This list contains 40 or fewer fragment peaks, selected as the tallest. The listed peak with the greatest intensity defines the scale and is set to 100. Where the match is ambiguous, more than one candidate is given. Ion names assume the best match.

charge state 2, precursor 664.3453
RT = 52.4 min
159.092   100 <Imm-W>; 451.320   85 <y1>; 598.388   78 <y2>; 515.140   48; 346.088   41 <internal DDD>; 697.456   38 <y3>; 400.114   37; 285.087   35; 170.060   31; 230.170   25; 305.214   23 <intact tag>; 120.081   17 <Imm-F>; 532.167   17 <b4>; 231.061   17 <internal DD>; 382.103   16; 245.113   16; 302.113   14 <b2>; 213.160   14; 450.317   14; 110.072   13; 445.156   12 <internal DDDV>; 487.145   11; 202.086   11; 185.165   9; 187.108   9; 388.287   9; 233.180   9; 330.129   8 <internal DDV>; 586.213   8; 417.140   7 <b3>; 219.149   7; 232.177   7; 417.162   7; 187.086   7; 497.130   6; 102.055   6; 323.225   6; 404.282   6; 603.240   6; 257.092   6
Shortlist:
1) WDDDVVFK(+304.21) [99%]
PTMs: a TMTpro tag on K8
Formula: C56[13C]7H91N11[15N]2O18
Intensity explained: 55%
Bond coverage: 6 of 7
Observed mass: 1326.676 Da
Order taken from the database: W1-D2

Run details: Organism of origin: Homo sapiens. The sample: strain: HEK293; material: cells; fraction: 2. Digestion: trypsin. Precursors were fragmented using HCD; instrument: Q Exactive.